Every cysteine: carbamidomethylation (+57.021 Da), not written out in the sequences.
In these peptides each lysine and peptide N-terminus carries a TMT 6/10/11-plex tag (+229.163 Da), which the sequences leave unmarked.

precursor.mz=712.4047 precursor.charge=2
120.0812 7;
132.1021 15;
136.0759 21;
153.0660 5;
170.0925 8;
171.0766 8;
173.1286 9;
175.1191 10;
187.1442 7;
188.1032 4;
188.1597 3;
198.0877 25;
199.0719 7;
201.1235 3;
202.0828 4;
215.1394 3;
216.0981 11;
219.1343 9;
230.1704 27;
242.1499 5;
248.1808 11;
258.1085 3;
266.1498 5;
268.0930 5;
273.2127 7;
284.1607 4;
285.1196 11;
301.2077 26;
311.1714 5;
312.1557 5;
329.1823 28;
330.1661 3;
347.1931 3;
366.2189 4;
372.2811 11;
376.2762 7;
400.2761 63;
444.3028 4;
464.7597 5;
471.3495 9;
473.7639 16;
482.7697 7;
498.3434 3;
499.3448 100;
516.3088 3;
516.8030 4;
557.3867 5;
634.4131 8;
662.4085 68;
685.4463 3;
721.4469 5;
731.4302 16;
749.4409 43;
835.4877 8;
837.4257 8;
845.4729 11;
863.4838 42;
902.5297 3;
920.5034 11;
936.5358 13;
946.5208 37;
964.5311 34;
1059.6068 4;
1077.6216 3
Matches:
  AVVYSNTIQSI (99%)
Molecular formula: C61[13C]4H107N14[15N]O20
Monoisotopic mass: 1422.7921 Da
Precursor error: +1.9 ppm
Explained intensity: 78%
Backbone bonds with an ion: 10 of 10
Precursor neutral mass: 1422.795 Da
Order not shown by the fragments: none
Fragment assignments:
120.0812 7 n/a;
132.1021 15 y1+;
136.0759 21 immonium Y;
153.0660 5 n/a;
170.0925 8 n/a;
171.0766 8 n/a;
173.1286 9 n/a;
175.1191 10 n/a;
187.1442 7 TI-CO internal;
188.1032 4 NT-CO internal;
188.1597 3 n/a;
198.0877 25 NT-H2O internal;
199.0719 7 n/a;
201.1235 3 y2-H2O+;
202.0828 4 SN internal;
215.1394 3 TI internal;
216.0981 11 NT internal;
219.1343 9 y2+;
230.1704 27 whole tag;
242.1499 5 IQ internal;
248.1808 11 n/a;
258.1085 3 n/a;
266.1498 5 n/a;
268.0930 5 n/a;
273.2127 7 a1+;
284.1607 4 n/a;
285.1196 11 n/a;
301.2077 26 b1+;
311.1714 5 n/a;
312.1557 5 n/a;
329.1823 28 y3-H2O+;
330.1661 3 y3-NH3+;
347.1931 3 y3+;
366.2189 4 n/a;
372.2811 11 a2+;
376.2762 7 n/a;
400.2761 63 b2+;
444.3028 4 n/a;
464.7597 5 n/a;
471.3495 9 a3+;
473.7639 16 n/a;
482.7697 7 n/a;
498.3434 3 n/a;
499.3448 100 b3+;
516.3088 3 n/a;
516.8030 4 n/a;
557.3867 5 n/a;
634.4131 8 a4+;
662.4085 68 b4+;
685.4463 3 n/a;
721.4469 5 a5+;
731.4302 16 b5-H2O+;
749.4409 43 b5+;
835.4877 8 a6+;
837.4257 8 n/a;
845.4729 11 b6-H2O+;
863.4838 42 b6+;
902.5297 3 n/a;
920.5034 11 n/a;
936.5358 13 a7+;
946.5208 37 b7-H2O+;
964.5311 34 b7+;
1059.6068 4 b8-H2O+;
1077.6216 3 b8+

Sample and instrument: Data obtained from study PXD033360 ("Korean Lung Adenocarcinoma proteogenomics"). organism=Homo sapiens. Sample conditions: material: lung tissue; clinical group: never-smoker lung adenocarcinoma without EGFR or ALK alteration; extract: tryptic peptides, high-pH reversed-phase fraction, global proteome; fraction: 2. The protein sample was treated with trypsin for digestion. Instrument and fragmentation method: Q Exactive, HCD.